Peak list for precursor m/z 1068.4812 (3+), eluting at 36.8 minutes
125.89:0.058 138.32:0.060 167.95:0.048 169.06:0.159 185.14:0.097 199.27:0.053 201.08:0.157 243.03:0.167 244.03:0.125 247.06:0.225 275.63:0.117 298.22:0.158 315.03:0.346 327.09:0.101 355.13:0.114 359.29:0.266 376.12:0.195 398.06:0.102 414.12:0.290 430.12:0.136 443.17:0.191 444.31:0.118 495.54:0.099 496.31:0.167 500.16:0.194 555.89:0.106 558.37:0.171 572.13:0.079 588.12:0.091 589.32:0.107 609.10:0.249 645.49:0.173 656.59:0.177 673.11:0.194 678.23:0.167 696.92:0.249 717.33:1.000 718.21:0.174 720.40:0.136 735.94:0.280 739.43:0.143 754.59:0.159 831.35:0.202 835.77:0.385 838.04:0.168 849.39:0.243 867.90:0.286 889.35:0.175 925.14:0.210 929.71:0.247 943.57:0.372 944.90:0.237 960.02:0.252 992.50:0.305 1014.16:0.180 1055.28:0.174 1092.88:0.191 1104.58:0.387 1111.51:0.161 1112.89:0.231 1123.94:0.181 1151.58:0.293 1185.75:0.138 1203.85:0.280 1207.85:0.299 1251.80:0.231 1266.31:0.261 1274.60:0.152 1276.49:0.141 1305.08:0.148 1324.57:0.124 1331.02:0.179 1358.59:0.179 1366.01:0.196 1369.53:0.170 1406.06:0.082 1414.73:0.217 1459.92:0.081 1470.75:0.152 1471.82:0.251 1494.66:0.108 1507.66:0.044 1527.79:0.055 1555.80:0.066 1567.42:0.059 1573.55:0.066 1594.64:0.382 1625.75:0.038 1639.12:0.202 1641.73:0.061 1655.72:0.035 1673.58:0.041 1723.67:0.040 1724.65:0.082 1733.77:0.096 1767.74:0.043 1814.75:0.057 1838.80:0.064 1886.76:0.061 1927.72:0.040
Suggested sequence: MDEPAESDSTNVQNNTPVAVNTGDPETDKK
Confidence: 99%
Modifications: none | Precursor error: +0.3 ppm | Intensity explained: 31% | Bond coverage: 14 of 29 | Residues the ladder does not order: M1-D2, S7-N11, Q13-T16, P17-V18, N21-T22, G23-D24, P25-D28
Marked peaks:
  138.32 y2++ +KK
  717.33 y6
  359.29 y6++
  889.35 y8 +GD
  1104.58 y10 +NT
  1203.85 y11 +V
  1274.60 y12 +A
  1470.75 y14 +PV
  735.94 y14++
  1927.72 y18
  1014.16 y19++ +V
  1266.31 y24++
  1331.02 y25++ +E
  1366.01 y26++ +A
  1414.73 y27++ +P
  943.57 y27+++
  247.06 b2 +MD
  376.12 b3 +E
  673.11 b6 +PAE
  1276.49 b12
  1733.77 b16
  1527.79 y29-H2O++
  718.21 y6 iso1

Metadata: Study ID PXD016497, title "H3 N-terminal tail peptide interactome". Sample origin: Xenopus laevis. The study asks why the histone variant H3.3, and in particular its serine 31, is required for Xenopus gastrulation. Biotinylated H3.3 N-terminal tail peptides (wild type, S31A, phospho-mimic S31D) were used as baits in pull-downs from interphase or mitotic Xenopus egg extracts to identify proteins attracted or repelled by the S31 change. Recorded for this sample: material: egg extract; extract: biotinylated H3.3 N-terminal tail peptide pull-down, streptavidin beads. Digested with trypsin. MS instrument: Orbitrap Fusion | fragmentation: HCD. Low-resolution MS/MS; allow 0.5 m/z on fragment masses.